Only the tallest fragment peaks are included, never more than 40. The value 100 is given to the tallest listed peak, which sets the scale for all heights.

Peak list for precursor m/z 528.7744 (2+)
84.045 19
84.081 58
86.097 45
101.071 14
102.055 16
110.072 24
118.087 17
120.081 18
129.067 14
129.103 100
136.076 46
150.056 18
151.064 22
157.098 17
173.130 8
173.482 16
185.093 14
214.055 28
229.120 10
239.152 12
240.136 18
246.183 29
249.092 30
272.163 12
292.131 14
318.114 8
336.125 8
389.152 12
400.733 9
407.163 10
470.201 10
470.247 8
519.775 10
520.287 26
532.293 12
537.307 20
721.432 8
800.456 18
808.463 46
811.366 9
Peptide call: TM[Oxidation]SAIYQKV (99%)
Mods: oxidation on M2
Formula: C46H77N11O15S
Calculated mass: 1055.5321 Da
Mass error: +2.0 ppm
Share of listed intensity explained: 50%
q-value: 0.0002
Measured neutral mass: 1055.534 Da
Stretches of unproven order: T1-M2, Y6-Q7
Assigned peaks:
- 84.045: imm. Q-NH3
- 84.081: imm. K-NH3
- 86.097: imm. L/I
- 101.071: imm. Q
- 118.087: y1
- 136.076: imm. Y
- 185.093: b2-CH4SO
- 246.183: y2
- 249.092: b2
- 272.163: int SAI
- 318.114: b3-H2O
- 336.125: b3
- 389.152: b4-H2O
- 407.163: b4
- 519.775: precursor-H2O 2+
- 537.307: y4
- 721.432: y6
- 808.463: y7
- 811.366: b7

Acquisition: The origin of the sample is Homo sapiens. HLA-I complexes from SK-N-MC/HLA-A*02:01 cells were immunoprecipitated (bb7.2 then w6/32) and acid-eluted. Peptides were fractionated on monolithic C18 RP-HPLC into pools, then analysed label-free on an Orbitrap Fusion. The sample: run type: fraction series; strain: SK-N-MC expressing HLA-A*02:01; material: cells; health: Ewing sarcoma; treatment: interferon gamma; dose: 100 IU/mL; time: 24 h; extract: HLA class I peptides (bb7.2 immunoprecipitation); fraction: 6. Take into account that no protease digestion was applied to these peptides. Instrument: Orbitrap Fusion (fragmentation by HCD).